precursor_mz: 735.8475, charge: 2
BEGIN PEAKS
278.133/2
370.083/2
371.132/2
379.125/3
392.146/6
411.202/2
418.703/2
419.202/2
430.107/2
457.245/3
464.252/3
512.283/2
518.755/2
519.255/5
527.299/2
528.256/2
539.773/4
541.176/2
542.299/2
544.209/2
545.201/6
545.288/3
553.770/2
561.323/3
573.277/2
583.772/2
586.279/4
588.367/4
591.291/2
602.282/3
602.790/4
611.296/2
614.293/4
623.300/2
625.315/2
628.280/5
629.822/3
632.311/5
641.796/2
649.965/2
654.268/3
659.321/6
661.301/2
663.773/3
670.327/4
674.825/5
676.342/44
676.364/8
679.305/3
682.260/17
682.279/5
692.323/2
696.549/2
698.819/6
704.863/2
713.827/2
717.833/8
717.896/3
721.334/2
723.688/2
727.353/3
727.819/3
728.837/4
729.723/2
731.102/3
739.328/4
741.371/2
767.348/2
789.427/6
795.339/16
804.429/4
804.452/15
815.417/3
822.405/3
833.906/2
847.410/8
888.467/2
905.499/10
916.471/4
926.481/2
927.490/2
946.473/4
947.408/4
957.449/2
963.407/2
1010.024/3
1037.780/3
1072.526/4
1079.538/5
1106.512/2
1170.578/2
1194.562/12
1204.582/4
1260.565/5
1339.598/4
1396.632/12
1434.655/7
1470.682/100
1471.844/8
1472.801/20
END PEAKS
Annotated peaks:
mz,ion
1470.682,prec
676.342,y6
682.260,b5
795.339,b6
789.427,y7
545.201,b4
659.321,y6-NH3
614.293,y11²⁺
654.268,a5
767.348,a6
927.490,y8 isotope
926.481,y8
Interpretation: (cam)-WGDEHIPGSPYR
How sure: 35%
Could also be: something unlisted 65%
Precursor neutral mass: 1469.680 Da

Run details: The sample was obtained from Mus musculus. The sample: material: bone marrow myeloma cells; treatment: immunoprecipitation with anti-YBX1 antibody; extract: YBX1 immunoprecipitate, in-gel trypsin digest. Digestion: trypsin. Instrument: Q Exactive HF; fragmentation: CID.